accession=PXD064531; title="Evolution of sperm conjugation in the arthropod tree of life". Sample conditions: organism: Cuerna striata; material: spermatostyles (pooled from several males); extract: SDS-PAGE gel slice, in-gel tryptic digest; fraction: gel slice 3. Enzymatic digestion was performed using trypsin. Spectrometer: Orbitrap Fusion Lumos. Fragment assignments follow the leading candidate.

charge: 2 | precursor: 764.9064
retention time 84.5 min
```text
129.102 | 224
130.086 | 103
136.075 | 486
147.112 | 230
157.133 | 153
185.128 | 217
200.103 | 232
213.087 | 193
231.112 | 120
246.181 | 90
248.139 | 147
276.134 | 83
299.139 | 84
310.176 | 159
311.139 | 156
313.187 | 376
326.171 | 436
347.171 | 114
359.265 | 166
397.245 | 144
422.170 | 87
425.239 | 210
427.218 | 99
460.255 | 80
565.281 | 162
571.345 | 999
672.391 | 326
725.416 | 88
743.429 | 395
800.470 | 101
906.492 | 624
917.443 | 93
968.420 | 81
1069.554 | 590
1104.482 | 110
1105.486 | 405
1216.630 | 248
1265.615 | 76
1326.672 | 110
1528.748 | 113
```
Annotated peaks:
| m/z | ion |
|---|---|
| 147.112 | y1 |
| 246.181 | y2 |
| 359.265 | y3 |
| 571.345 | y5 |
| 672.391 | y6 |
| 743.429 | y7 |
| 906.492 | y8 |
| 1069.554 | y9 |
| 1216.630 | y10 |
| 185.128 | b2 |
| 313.187 | b3 |
| 460.255 | b4 |
| 129.102 | y1-18 |
| 130.086 | y1-17 |
| 725.416 | y7-18 |
| 1326.672 | y11-18 |
| 1265.615 | b11-18 |
| 157.133 | a2 |
| 200.103 | internal AQ |
| 213.087 | internal PD |
| 248.139 | internal QF-28 |
| 276.134 | internal QF |
| 311.139 | internal FY |
| 326.171 | internal PDL |
| 347.171 | internal AQF |
| 425.239 | internal PDLV |
| 427.218 | internal TPDL |
| 136.075 | imm. Y |
Best match: IAQFYYATPDLVK
Posterior probability: 0.99
Alternatives: none found
Molecular formula: C74H109N15O20
Calculated monoisotopic mass: 1527.7973 Da
Backbone bonds with an ion: 10 of 12
Source protein: Multifunctional fusion protein (g.33760, A0A1B6GJ23)
Location: 96-108
Order not fixed by the main ion series: I1-A2, P9-D10